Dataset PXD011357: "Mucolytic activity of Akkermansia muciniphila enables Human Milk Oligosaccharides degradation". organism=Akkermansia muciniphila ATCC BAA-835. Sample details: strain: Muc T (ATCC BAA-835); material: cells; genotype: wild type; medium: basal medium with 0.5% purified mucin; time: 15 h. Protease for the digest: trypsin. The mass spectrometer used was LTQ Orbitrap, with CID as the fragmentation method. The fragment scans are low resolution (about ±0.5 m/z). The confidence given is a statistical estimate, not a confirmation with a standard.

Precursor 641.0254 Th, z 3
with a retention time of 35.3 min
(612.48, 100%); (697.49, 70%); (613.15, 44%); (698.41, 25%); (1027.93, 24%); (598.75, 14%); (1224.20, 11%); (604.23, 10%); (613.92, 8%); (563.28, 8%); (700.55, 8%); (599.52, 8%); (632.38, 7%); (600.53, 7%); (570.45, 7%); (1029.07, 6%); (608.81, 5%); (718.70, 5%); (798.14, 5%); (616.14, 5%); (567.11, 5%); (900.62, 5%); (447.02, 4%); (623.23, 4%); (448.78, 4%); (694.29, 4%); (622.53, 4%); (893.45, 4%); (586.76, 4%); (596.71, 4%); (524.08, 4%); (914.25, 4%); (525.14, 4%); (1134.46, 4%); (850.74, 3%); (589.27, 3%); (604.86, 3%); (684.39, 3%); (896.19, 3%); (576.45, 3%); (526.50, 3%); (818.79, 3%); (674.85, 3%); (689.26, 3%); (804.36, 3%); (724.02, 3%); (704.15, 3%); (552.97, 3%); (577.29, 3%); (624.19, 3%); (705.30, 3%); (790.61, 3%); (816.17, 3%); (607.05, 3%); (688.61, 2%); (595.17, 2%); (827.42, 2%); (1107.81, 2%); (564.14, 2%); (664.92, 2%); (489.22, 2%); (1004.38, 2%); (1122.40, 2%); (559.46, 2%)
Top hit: VGIQVSDASGNPVPLAQLR - 0.90
Chemical formula: C83H141N25O27
Precursor error: +6.0 ppm
Matched intensity: 30%
Bonds covered: 4 of 18
Protein match: Outer membrane autotransporter barrel domain protein (Amuc_0687, B2UPY9)
Residues: 594-612
Fragment ions: 563.28 b12^2, 576.45 y11^2, 613.15 b13^2, 697.49 y6, 698.41 y6 M+1, 893.45 y8